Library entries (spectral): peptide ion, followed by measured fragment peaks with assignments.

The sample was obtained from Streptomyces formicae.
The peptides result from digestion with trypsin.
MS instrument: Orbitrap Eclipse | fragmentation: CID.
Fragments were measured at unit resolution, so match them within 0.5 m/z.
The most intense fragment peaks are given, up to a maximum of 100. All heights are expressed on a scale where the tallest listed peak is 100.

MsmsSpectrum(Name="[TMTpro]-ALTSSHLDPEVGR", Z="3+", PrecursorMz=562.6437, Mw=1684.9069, peakList=[(972.45,5),(970.42,7),(969.51,19),(968.62,8),(968.26,4),(967.56,16),(966.50,11),(965.51,5),(964.49,12),(963.60,5),(950.35,4),(949.51,6),(895.42,4),(821.46,3),(802.41,3),(796.45,4),(786.46,10,"y7 13C"),(785.48,34,"y7"),(778.81,4),(766.42,11),(765.85,9),(765.40,23,"b5 13C"),(764.56,62,"b5"),(763.35,15),(756.80,4),(754.49,4),(747.63,4,"b5-18 13C"),(746.50,18,"b5-18"),(728.49,9),(728.00,4,"b11^2+"),(720.96,7),(720.59,6),(720.24,6),(708.38,7),(700.31,5),(694.39,4),(688.34,5),(687.86,5),(687.39,5),(681.99,4),(679.05,6),(678.41,18,"b10^2+"),(677.43,9,"b4"),(673.34,7),(673.04,4),(672.35,50,"y6"),(665.35,5),(659.36,6),(656.32,4),(632.33,5),(623.40,10),(618.41,7),(617.95,7),(617.23,4),(610.78,5),(558.32,13,"y5 13C"),(557.29,100,"y5"),(556.64,24),(556.28,14),(553.64,93),(551.05,17),(550.64,19),(548.45,18),(544.71,30),(541.89,15),(541.33,41),(540.47,17),(536.67,15),(536.29,26),(532.76,20),(532.25,23),(531.64,26),(527.97,19),(527.43,28),(507.77,34,"b7^2+"),(498.74,7),(497.28,11),(496.79,10),(496.30,10),(491.85,5),(489.74,5),(489.28,11,"b2"),(462.30,5),(461.73,22,"y8^2+"),(460.75,10),(453.24,6),(452.36,6),(451.84,20),(451.28,81,"b6^2+"),(445.74,5),(442.76,9),(442.25,34,"b6-18^2+ or y4-18"),(437.96,6),(437.27,25),(428.28,5),(348.24,4,"a1"),(332.15,5),(331.24,22,"y3"),(323.20,7),(246.17,4)])
Match probability: 99%

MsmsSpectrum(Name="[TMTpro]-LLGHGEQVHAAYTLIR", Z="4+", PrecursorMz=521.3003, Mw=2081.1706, peakList=[(945.57,2,"y8 13C"),(944.49,4,"y8"),(898.10,2,"b14^2+"),(889.44,2),(833.92,2),(833.46,3),(832.90,4),(832.30,2),(809.38,3),(808.49,15,"y7 13C"),(807.54,37,"y7"),(807.16,2),(791.31,2),(776.89,7),(776.36,3),(762.78,3),(762.39,2),(748.34,3),(747.79,2),(738.33,3),(737.45,15,"y6 13C"),(736.47,36,"y6"),(736.09,2),(725.44,2,"b4"),(709.88,2),(709.34,3),(703.39,2),(702.63,2),(701.38,1),(680.42,10),(679.85,40,"y12^2+"),(679.34,35),(670.41,2),(667.40,2),(666.33,19,"y5 13C"),(665.39,39,"y5"),(651.35,4),(650.77,5),(643.71,4),(643.31,8),(642.47,10),(641.95,6),(641.59,4),(639.31,5),(638.92,4),(638.36,16,"b9^2+"),(624.73,2),(624.26,4),(622.20,3),(593.15,5),(589.41,8,"b3 13C"),(588.41,32,"b3"),(570.91,4),(570.33,22),(569.78,46,"b8^2+"),(561.27,8),(556.55,6),(555.94,10),(555.57,14),(555.21,8),(531.41,9,"b2"),(512.65,9),(512.23,8),(511.23,6),(506.99,3),(506.68,3),(506.31,8),(503.36,10),(502.33,19,"y4"),(499.58,9),(499.09,30,"y13^3+"),(486.63,51),(473.66,53,"b11^3+"),(473.21,63),(472.65,8),(464.26,4),(456.70,4),(456.21,7),(449.75,100,"b10^3+"),(443.62,4),(440.68,4),(426.65,12),(426.29,40),(425.92,90,"b9^3+"),(419.75,4),(418.30,8,"b1"),(416.74,61),(411.37,4),(401.21,7,"y3"),(395.19,2),(391.79,8,"b5^2+"),(363.74,8),(363.22,25,"b4^2+"),(359.66,1),(349.75,5),(349.21,15),(333.18,2),(315.02,1),(288.19,2,"y2"),(175.08,4,"y1")])
Match probability: 99%

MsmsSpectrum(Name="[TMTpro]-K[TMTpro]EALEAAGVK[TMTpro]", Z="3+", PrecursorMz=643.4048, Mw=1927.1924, peakList=[(1636.83,1),(1618.09,2),(1615.92,2),(1613.96,2),(1607.88,2),(1477.93,2,"b9"),(1321.88,4,"b7"),(1319.73,1),(1250.81,1,"b6"),(1191.67,4,"y9"),(1179.66,1),(1165.62,1),(1163.76,1),(1063.74,2,"y8 13C"),(1062.61,7,"y8"),(1050.70,3,"b4"),(992.68,3,"y7 13C"),(991.53,7,"y7"),(937.71,1),(902.37,2),(901.59,4),(900.59,3),(900.06,5),(899.54,4),(898.88,7),(887.61,89),(886.99,75),(886.50,71),(886.03,71),(885.52,43),(885.04,50),(884.54,86),(884.01,34),(879.52,8,"y6 13C"),(878.51,28,"y6"),(877.55,4),(877.00,6),(876.02,5),(875.51,3),(850.24,23),(848.98,8),(848.60,4,"b2-18"),(812.49,6),(750.44,8,"y5 13C"),(749.50,35,"y5"),(748.96,2),(748.65,2),(739.96,26),(739.40,46,"b9^2+"),(738.87,2),(725.89,1),(725.46,7),(708.43,1),(690.06,59,"b8^2+"),(689.48,3),(679.46,11,"y4 13C"),(678.45,42,"y4"),(677.50,2),(661.93,35),(661.37,78,"b7^2+"),(660.87,5),(647.48,6),(637.40,13,"prec-18^3+"),(626.42,34),(625.83,86,"b6^2+"),(625.28,3),(622.62,3),(611.85,2),(608.35,18,"y3 13C"),(607.42,71,"y3"),(606.34,3),(605.27,1),(601.62,3),(598.93,1),(590.49,100,"b5^2+"),(589.76,7),(576.26,3),(551.43,3),(550.60,5),(550.29,11,"y2"),(526.88,2),(526.36,6),(525.86,45,"b4^2+"),(525.30,2),(512.39,1),(511.83,5),(469.36,23,"b3^2+"),(455.31,3),(452.24,5,"y1 13C"),(451.31,58,"y1"),(450.59,1),(450.25,1),(434.25,2),(433.77,17,"b2^2+"),(433.21,1),(419.76,2),(369.28,4,"b1^2+"),(305.19,1),(232.15,1),(230.12,3)])
Match probability: 99%

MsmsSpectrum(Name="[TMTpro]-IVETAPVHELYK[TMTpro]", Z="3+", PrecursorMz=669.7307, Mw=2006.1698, peakList=[(1190.63,2),(1183.57,2),(1181.53,1),(1178.59,2),(1092.77,1),(1015.60,12,"b7 13C"),(1014.65,34,"b7"),(996.54,1),(994.52,2,"y5 13C"),(993.53,9,"y5"),(986.52,2),(927.63,2),(927.03,14),(926.49,17),(926.04,10),(925.48,15),(924.88,8),(924.48,10),(924.02,15),(923.46,3),(914.82,3),(889.46,3),(888.37,2),(857.48,15,"y4 13C"),(856.52,33,"y4"),(838.44,4),(819.40,6,"b5 13C"),(818.49,27,"b5"),(817.49,2),(801.54,1),(800.40,7),(796.02,3),(795.40,5,"y11^2+"),(779.57,6),(778.96,29,"b11^2+"),(778.34,2),(765.42,3),(764.92,4),(747.42,4,"b4"),(729.36,2),(728.42,11),(727.89,1),(727.44,40,"y3"),(726.45,3),(701.32,2),(700.42,4),(697.57,99,"b10^2+"),(688.40,3),(683.34,6),(681.37,7,"y9^2+"),(663.70,7),(658.11,5),(655.08,3),(646.39,12,"b3"),(641.42,25),(640.87,93,"b9^2+"),(640.27,5),(639.50,4),(638.31,3),(631.89,5),(631.29,4),(627.43,3),(626.79,6),(615.39,13,"y2 13C"),(614.38,73,"y2"),(613.29,3),(595.86,10),(595.32,26,"y7^2+"),(594.68,2),(586.91,1),(586.32,2),(581.28,2),(580.90,1),(580.37,4),(577.32,2),(576.84,15),(576.32,42,"b8^2+"),(575.84,4),(562.92,2),(562.40,12),(549.05,3),(548.33,100),(522.40,47),(517.38,3,"b2"),(498.34,2),(497.76,14),(497.27,38,"y5^2+"),(496.89,3),(463.18,3),(452.28,4,"y1 13C"),(451.24,38,"y1"),(450.35,1),(418.31,5,"b1"),(400.73,4),(394.10,2),(388.19,3),(376.30,12),(365.10,2),(305.16,4),(267.04,3)])
Match probability: 99%